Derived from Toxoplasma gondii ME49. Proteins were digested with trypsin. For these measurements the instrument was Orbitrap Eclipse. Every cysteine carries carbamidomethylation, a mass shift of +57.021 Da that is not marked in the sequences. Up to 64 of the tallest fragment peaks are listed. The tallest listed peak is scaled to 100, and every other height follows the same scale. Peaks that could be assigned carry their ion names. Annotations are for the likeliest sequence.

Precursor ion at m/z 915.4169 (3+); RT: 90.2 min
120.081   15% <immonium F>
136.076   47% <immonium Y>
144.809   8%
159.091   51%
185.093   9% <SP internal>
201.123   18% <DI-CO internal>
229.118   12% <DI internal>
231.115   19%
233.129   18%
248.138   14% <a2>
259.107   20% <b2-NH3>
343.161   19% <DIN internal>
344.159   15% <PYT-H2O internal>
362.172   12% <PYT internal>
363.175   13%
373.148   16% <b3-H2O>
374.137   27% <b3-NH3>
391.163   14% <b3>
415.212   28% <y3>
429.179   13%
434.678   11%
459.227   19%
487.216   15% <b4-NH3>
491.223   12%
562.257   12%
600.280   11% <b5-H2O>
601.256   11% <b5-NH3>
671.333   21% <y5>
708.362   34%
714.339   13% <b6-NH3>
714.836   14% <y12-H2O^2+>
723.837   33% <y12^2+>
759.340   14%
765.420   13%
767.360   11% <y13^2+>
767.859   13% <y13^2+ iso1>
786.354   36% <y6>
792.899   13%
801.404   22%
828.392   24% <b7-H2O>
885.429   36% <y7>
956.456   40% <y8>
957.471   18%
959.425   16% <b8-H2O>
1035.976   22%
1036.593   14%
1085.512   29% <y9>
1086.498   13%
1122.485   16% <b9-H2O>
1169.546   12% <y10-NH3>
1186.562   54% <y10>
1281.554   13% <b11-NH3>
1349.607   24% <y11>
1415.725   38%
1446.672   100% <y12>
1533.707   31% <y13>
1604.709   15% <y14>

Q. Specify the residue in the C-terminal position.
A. Lysine [K].

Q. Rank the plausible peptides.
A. {"QFDINLDMYASPYTEAVDQQHMK": "99%"}

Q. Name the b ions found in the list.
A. b3.

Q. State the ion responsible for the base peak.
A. m/z: 1446.672 | Ion: y12 | Description: the last 12 residues (PYTEAVDQQHMK), charge 1+

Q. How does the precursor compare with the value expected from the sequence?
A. The mass error is +1.1 ppm, as the calculated m/z is 915.4159.